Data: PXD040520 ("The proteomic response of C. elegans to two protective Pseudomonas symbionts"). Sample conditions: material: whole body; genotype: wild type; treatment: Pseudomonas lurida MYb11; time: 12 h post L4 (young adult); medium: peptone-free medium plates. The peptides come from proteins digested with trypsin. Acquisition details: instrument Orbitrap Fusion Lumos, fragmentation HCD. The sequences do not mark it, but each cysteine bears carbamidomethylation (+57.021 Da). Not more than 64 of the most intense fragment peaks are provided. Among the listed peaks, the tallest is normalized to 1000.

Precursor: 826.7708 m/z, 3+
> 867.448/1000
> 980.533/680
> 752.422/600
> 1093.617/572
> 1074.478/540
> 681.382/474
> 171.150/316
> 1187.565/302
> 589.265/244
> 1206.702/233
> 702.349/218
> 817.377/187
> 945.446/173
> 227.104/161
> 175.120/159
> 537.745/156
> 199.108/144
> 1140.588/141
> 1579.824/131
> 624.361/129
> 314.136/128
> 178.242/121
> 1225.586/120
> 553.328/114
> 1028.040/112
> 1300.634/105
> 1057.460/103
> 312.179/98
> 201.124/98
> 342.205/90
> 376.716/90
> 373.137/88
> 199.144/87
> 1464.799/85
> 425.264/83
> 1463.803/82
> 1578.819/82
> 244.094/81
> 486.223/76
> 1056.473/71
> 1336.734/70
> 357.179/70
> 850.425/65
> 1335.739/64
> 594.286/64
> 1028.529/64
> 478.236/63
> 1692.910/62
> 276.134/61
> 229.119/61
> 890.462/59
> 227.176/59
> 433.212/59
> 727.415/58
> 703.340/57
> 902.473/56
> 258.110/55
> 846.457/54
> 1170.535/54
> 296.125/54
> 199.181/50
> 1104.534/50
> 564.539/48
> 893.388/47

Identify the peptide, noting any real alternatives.
- VVPESFQLDQEILLDAGAQLHR - 99%

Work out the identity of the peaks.
171.150 a2 | 175.120 y1 | 199.108 int PE-28 | 199.144 b2 | 199.181 int IL-28 | 201.124 int LD-28 | 227.104 int PE | 227.176 int IL | 229.119 int LD | 244.094 int DQ | 258.110 int QE | 276.134 int FQ | 296.125 int PES-18 | 312.179 y2 | 314.136 int PES | 342.205 int LLD | 357.179 int QLD | 373.137 int DQE | 376.716 y7^2+ | 425.264 y3 | 486.223 int LDQE | 553.328 y4 | 589.265 int PESFQ | 624.361 y5 | 681.382 y6 | 702.349 int PESFQL | 752.422 y7 | 846.457 y15^2+ | 850.425 y8-17 | 867.448 y8 | 980.533 y9 | 1093.617 y10 | 1140.588 y20^2+ | 1206.702 y11 | 1335.739 y12 | 1336.734 y12 isotope | 1463.803 y13 | 1464.799 y13 isotope | 1578.819 y14 | 1579.824 y14 isotope

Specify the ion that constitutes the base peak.
m/z 867.448 is labelled y8, which refers to the last 8 residues (DAGAQLHR), charge 1+.

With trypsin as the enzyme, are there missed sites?
Zero missed sites.